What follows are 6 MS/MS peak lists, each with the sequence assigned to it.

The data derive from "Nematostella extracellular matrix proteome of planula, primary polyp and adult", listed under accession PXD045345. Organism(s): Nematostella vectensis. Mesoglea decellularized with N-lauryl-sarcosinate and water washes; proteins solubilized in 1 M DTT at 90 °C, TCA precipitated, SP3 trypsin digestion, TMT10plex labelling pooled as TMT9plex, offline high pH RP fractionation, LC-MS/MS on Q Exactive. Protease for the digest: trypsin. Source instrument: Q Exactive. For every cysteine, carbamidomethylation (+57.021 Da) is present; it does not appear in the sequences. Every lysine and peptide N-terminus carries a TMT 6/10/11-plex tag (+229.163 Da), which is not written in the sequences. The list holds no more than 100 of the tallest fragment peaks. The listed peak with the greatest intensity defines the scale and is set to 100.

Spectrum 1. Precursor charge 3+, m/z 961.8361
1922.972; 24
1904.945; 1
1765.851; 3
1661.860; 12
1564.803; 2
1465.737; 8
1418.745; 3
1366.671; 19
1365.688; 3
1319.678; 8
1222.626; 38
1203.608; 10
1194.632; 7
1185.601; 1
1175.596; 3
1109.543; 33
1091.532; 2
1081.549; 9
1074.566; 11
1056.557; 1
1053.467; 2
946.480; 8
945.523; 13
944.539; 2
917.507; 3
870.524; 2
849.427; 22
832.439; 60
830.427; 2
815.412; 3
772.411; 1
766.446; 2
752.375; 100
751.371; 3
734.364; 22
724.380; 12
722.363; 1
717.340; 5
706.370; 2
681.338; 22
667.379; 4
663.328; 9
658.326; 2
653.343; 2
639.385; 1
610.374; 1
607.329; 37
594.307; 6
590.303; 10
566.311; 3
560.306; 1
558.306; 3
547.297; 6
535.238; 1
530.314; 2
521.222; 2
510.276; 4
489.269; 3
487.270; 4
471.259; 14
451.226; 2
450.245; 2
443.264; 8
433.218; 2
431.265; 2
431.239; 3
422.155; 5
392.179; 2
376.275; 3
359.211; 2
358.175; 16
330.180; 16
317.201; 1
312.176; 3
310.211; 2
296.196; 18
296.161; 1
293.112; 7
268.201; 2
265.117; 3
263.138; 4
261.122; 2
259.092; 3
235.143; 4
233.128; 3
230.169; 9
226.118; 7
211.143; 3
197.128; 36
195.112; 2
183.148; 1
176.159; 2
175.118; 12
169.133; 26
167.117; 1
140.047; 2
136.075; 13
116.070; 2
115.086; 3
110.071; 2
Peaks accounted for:
- 110.071: imm. H
- 136.075: imm. Y
- 167.117: internal PP-CO
- 169.133: internal PV-CO
- 175.118: y1
- 183.148: internal LP-CO
- 195.112: internal PP
- 197.128: internal PV
- 211.143: internal LP
- 226.118: internal PQ
- 230.169: tag ion
- 233.128: internal PY-CO
- 235.143: internal VY-CO
- 259.092: internal EE
- 261.122: internal PY
- 263.138: internal VY
- 265.117: internal YE-CO
- 293.112: internal YE
- 296.161: internal PPT
- 296.196: internal PVV
- 310.211: internal LPV
- 312.176: y2
- 317.201: b1
- 358.175: internal PPY
- 392.179: internal VYE
- 422.155: internal YEE
- 431.239: b2
- 433.218: internal PPTH
- 471.259: internal PPYL
- 510.276: y4
- 521.222: internal VYEE
- 535.238: internal YEEL
- 566.311: a3
- 590.303: y5-NH3
- 594.307: b3
- 607.329: y5
- 653.343: a4
- 658.326: internal PQPPTH
- 663.328: b4-H2O
- 667.379: internal PPYLPV
- 681.338: b4
- 717.340: internal PVVYEE
- 724.380: a5
- 734.364: b5-H2O
- 752.375: b5
- 815.412: y7-NH3
- 832.439: y7
- 849.427: b6
- 945.523: y8
- 946.480: b7
- 1056.557: y9-H2O
- 1074.566: y9
- 1081.549: a8
- 1091.532: b8-H2O
- 1109.543: b8
- 1185.601: y10-H2O
- 1194.632: a9
- 1203.608: y10
- 1222.626: b9
- 1319.678: b10
- 1366.671: y11
- 1418.745: b11
- 1465.737: y12
- 1564.803: y13
- 1661.860: y14
Likeliest peptide: SNYSAPPYLPVVYEELPQPPTHR
Reliability: almost certain
Other contenders: none close
Modifications: only the fixed ones | Calculated monoisotopic mass: 2882.4806 Da | Intensity explained: 85% | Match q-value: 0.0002 | Species: Nematostella vectensis | Order not fixed by the main ion series: P17-Q18, P20-T21

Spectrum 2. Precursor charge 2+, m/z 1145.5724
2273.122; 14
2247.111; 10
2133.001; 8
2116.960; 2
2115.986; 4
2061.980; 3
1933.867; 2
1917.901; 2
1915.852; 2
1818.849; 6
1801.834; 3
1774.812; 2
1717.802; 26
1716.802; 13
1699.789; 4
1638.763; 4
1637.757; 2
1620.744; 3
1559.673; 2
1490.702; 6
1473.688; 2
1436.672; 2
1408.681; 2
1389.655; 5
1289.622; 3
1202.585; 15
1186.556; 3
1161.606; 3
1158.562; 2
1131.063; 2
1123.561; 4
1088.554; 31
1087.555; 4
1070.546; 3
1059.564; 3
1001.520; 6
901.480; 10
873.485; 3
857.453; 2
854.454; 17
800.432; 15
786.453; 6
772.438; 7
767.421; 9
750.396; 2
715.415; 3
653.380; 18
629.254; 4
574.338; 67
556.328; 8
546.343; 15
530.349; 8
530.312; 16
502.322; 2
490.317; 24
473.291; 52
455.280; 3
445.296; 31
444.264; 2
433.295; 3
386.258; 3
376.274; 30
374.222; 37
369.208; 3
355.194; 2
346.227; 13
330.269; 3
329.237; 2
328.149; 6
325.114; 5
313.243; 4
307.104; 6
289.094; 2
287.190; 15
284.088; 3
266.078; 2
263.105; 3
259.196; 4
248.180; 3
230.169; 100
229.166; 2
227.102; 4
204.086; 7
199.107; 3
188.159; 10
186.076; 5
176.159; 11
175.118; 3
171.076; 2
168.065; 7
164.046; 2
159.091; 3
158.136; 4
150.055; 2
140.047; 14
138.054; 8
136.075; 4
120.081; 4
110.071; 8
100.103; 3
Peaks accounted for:
- 120.081: imm. F
- 136.075: imm. Y
- 159.091: imm. W
- 199.107: internal TP
- 227.102: internal PE
- 230.169: tag ion
- 259.196: a1
- 287.190: b1
- 328.149: internal TPE
- 346.227: a2
- 374.222: b2
- 376.274: y1
- 445.296: a3
- 455.280: b3-H2O
- 473.291: b3
- 490.317: y2
- 546.343: a4
- 556.328: b4-H2O
- 574.338: b4
- 629.254: internal PETWD
- 653.380: y3
- 750.396: y4-NH3
- 767.421: y4
- 772.438: a6
- 800.432: b6
- 854.454: y5
- 873.485: a7
- 901.480: b7
- 1001.520: y6
- 1059.564: a8
- 1070.546: y7-H2O
- 1087.555: b8
- 1088.554: y7
- 1186.556: y8-NH3
- 1202.585: b9
- 1289.622: b10
- 1389.655: y9
- 1408.681: a11
- 1436.672: b11
- 1473.688: y10-NH3
- 1490.702: y10
- 1620.744: b13-NH3
- 1637.757: b13
- 1716.802: y12
- 1717.802: y12 13C
Likeliest peptide: GSVTPETWDSFSNYNK
Reliability: almost certain
Other contenders: none close
Modifications: only the fixed ones | Calculated monoisotopic mass: 2289.1319 Da | Intensity explained: 72% | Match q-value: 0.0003 | Species: Nematostella vectensis | Order not fixed by the main ion series: P5-E6

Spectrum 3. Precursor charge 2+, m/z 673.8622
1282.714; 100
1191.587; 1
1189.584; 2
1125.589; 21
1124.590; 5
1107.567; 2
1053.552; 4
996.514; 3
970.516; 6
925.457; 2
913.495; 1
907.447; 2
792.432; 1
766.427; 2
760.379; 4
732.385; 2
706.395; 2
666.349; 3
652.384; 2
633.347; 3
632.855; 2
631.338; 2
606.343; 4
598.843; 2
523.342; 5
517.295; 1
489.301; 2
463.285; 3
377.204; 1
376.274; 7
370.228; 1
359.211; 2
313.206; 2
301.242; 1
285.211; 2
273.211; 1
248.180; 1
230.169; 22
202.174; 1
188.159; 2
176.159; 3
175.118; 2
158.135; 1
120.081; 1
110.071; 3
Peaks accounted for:
- 120.081: imm. F
- 230.169: tag ion
- 370.228: b2-CH4SO
- 376.274: y1
- 377.204: b1
- 517.295: b3-CH4SO
- 523.342: y2
- 631.338: b4-CH4SO
- 652.384: y3
- 760.379: b5-CH4SO
- 766.427: y4
- 907.447: b6-CH4SO
- 913.495: y5
- 970.516: y6
Likeliest peptide: M(+15.99)GFNEFK
Reliability: highly likely
Other contenders: none close
Modifications: oxidation on M1 | Calculated monoisotopic mass: 1345.7106 Da | Intensity explained: 24% | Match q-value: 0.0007 | Species: Nematostella vectensis | Order not fixed by the main ion series: none

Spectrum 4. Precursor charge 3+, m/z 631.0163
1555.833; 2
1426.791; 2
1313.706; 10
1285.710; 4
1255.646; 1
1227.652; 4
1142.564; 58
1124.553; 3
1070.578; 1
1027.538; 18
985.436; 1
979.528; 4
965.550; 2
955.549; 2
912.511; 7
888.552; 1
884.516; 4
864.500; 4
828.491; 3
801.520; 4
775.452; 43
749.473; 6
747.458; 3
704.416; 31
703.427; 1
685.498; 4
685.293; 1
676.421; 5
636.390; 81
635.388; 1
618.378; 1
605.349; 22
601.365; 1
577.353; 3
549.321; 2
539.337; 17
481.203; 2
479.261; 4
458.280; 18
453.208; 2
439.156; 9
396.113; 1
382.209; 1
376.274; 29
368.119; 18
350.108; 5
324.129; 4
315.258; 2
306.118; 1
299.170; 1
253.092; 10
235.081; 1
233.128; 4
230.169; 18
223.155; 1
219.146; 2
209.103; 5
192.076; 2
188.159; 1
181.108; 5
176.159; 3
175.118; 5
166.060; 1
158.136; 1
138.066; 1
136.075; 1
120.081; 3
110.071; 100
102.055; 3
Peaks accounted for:
- 110.071: imm. H
- 120.081: imm. F
- 136.075: imm. Y
- 181.108: internal AH-CO
- 209.103: internal AH
- 230.169: tag ion
- 253.092: internal HD
- 315.258: a1
- 324.129: internal AHD
- 368.119: internal HDD
- 376.274: y1
- 439.156: internal AHDD
- 458.280: b2
- 481.203: internal HDDI
- 539.337: y2
- 577.353: a3
- 605.349: b3
- 618.378: y3-H2O
- 636.390: y3
- 676.421: a4
- 704.416: b4
- 747.458: a5
- 749.473: y4
- 775.452: b5
- 864.500: y5
- 884.516: a6
- 912.511: b6
- 979.528: y6
- 1027.538: b7
- 1124.553: b8-H2O
- 1142.564: b8
- 1227.652: a9
- 1255.646: b9
Likeliest peptide: IDFVAHDDIPYK
Reliability: almost certain
Other contenders: none close
Modifications: only the fixed ones | Calculated monoisotopic mass: 1890.0293 Da | Intensity explained: 87% | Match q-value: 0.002 | Order not fixed by the main ion series: I1-D2

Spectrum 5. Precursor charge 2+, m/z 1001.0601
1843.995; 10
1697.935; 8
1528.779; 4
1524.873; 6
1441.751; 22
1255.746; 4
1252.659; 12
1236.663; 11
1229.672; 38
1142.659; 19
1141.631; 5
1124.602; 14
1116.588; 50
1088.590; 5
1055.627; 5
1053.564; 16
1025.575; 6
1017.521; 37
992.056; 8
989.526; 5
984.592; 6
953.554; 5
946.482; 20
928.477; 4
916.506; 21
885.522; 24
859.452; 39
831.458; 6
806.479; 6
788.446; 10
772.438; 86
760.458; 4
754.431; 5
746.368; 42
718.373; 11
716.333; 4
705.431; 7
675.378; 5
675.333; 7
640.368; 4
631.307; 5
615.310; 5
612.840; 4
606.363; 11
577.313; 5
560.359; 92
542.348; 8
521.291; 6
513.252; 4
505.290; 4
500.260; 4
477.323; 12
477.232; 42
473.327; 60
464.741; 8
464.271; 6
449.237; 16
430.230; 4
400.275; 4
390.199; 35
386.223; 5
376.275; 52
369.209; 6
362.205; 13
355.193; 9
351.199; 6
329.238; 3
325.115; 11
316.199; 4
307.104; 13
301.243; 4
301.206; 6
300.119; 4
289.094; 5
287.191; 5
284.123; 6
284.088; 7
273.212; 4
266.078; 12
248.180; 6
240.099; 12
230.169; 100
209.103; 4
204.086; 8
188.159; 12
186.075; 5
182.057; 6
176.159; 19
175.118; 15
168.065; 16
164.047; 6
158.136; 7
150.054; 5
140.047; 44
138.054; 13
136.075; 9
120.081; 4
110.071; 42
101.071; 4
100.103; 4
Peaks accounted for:
- 230.169: tag ion
- 300.119: internal PDS
- 362.205: a1
- 376.275: y1
- 390.199: b1
- 449.237: a2
- 473.327: y2
- 477.232: b2
- 542.348: y3-H2O
- 560.359: y3
- 675.333: b4
- 718.373: a5
- 746.368: b5
- 754.431: y5-H2O
- 772.438: y5
- 831.458: a6
- 859.452: b6
- 885.522: y6
- 928.477: b7-H2O
- 946.482: b7
- 984.592: y7
- 989.526: a8
- 992.056: p-H2O(2+)
- 1017.521: b8
- 1055.627: y8
- 1088.590: a9
- 1116.588: b9
- 1142.659: y9
- 1229.672: b10
- 1255.746: y10
- 1441.751: b12
- 1524.873: y13
- 1528.779: b13
Likeliest peptide: CSPTAISAVLPDSPK
Reliability: almost certain
Other contenders: none close
Modifications: only the fixed ones | Calculated monoisotopic mass: 2000.1018 Da | Intensity explained: 61% | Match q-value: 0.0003 | Order not fixed by the main ion series: P3-T4, P11-D12

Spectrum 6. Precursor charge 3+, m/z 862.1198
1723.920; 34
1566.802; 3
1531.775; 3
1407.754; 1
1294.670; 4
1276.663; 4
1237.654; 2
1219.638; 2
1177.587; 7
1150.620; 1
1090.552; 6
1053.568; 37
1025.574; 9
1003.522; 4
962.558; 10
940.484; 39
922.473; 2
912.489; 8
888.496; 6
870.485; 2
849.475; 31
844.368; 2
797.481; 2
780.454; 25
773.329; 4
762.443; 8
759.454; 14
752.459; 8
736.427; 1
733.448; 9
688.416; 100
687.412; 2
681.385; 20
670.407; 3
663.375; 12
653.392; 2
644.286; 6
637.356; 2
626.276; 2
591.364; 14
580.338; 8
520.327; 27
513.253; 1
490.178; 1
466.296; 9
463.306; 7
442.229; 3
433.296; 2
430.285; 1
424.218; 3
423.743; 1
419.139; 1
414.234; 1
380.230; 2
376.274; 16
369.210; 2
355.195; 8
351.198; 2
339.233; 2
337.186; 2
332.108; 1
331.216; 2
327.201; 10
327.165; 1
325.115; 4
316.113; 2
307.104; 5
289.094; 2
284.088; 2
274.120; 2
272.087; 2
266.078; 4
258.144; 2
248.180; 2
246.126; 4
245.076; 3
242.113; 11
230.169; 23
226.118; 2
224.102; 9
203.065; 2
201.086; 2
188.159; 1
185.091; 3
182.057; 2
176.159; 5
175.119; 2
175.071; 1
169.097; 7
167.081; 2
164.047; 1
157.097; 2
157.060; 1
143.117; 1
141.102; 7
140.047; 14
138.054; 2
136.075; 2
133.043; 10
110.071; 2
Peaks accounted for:
- 110.071: imm. H
- 133.043: imm. C(cam)
- 141.102: internal AP-CO
- 157.060: internal SS-H2O
- 157.097: internal PS-CO
- 167.081: internal PS-H2O
- 169.097: internal AP
- 175.071: internal SS
- 185.091: internal PS
- 201.086: internal EA
- 203.065: internal SD
- 224.102: internal PSG-H2O
- 226.118: internal PAG
- 230.169: tag ion
- 242.113: internal PSG
- 245.076: internal DE
- 246.126: internal CL-CO
- 258.144: internal SGL
- 274.120: internal CL
- 316.113: internal DEA
- 332.108: internal SDE
- 339.233: a1
- 355.195: internal LPSG
- 376.274: y1
- 380.230: y6(2+)
- 414.234: internal VNTV
- 419.139: internal SSDE
- 442.229: internal PSGLS
- 463.306: y2
- 466.296: b2
- 520.327: y3
- 580.338: b3
- 591.364: y4
- 653.392: a4
- 663.375: b4-H2O
- 670.407: y5-H2O
- 681.385: b4
- 688.416: y5
- 752.459: a5
- 759.454: y6
- 762.443: b5-H2O
- 780.454: b5
- 870.485: y7-H2O
- 888.496: y7
- 912.489: a6
- 922.473: b6-H2O
- 940.484: b6
- 1003.522: y8
- 1025.574: a7
- 1053.568: b7
- 1090.552: y9
- 1150.620: b8
- 1177.587: y10
- 1219.638: b9-H2O
- 1237.654: b9
- 1276.663: b10-H2O
- 1294.670: b10
- 1407.754: b11
- 1531.775: y14
Likeliest peptide: HVNTVCLPSGLSSDEAPAGSK
Reliability: almost certain
Other contenders: none close
Modifications: only the fixed ones | Calculated monoisotopic mass: 2583.3368 Da | Intensity explained: 74% | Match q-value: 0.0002 | Species: Nematostella vectensis | Order not fixed by the main ion series: H1-V2